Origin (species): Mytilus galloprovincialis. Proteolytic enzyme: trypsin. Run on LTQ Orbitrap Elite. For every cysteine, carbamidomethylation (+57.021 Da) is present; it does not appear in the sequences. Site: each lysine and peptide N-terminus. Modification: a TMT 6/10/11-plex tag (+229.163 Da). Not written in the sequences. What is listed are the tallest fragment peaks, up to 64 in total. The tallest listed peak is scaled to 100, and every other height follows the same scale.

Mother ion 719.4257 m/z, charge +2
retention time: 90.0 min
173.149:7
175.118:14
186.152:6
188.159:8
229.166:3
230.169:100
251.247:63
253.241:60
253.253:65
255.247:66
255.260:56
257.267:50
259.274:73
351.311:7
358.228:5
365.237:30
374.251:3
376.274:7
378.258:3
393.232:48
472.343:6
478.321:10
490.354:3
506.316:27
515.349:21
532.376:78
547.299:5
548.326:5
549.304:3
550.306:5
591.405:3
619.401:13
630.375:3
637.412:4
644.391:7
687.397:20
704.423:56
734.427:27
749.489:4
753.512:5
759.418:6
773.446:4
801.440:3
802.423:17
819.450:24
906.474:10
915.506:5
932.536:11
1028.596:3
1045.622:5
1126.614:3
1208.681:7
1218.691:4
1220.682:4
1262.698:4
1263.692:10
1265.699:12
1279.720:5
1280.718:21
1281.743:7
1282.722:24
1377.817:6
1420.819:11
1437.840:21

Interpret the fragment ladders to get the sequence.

With a charge of 2+, the precursor at m/z 719.4257 amounts to 1436.837 Da as a neutral molecule.

The y ions, taken from the C-terminus, build up from water plus a proton (19.018):
y1 175.118: +156.100 = R
y2 532.376: +357.258 = K(+229.16)
y4 704.423: +172.047 = a gap that could be D + G
y5 819.450: +115.027 = possibly D
y6 932.536: +113.086 = L/I
y7 1045.622: +113.086 = L/I
Delta (MH+ - last y): 392.22 = Y with the terminal +229.16

Here is the b series, read from the N-terminus and starting from a proton (1.007):
b1 393.232: +392.225 = Y with the terminal +229.16
b2 506.316: +113.084 = L/I
b3 619.401: +113.085 = L/I
b4 734.427: +115.026 = possibly D
b6 906.474: +172.047 = a gap that could be D + G
MH+ - H2O - last b ion: 513.36 = a gap that could be K(+229.16) + R

Partial sequence: YLL[115.026 Da][172.047 Da]KR. Each L may be isoleucine.

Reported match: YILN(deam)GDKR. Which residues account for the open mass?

Gap 115.026 -> N(deam) (115.027)
Gap 172.047 -> GD (172.048)
Total: 1436.839 Da calculated, 1436.837 Da from the precursor.

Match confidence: 99%
Peaks accounted for:
- y(1), 175.118
- intact tag, 230.169
- a(1), 365.237
- b(1), 393.232
- a(2), 478.321
- b(2), 506.316
- y(2)-NH3, 515.349
- y(2), 532.376
- a(3), 591.405
- b(3), 619.401
- y(3)-NH3, 630.375
- y(4)-NH3, 687.397
- y(4), 704.423
- b(4), 734.427
- y(5)-H2O, 801.440
- y(5)-NH3, 802.423
- y(5), 819.450
- b(6), 906.474
- y(6)-NH3, 915.506
- y(6), 932.536
- y(7)-NH3, 1028.596
- y(7), 1045.622
- p, 1437.840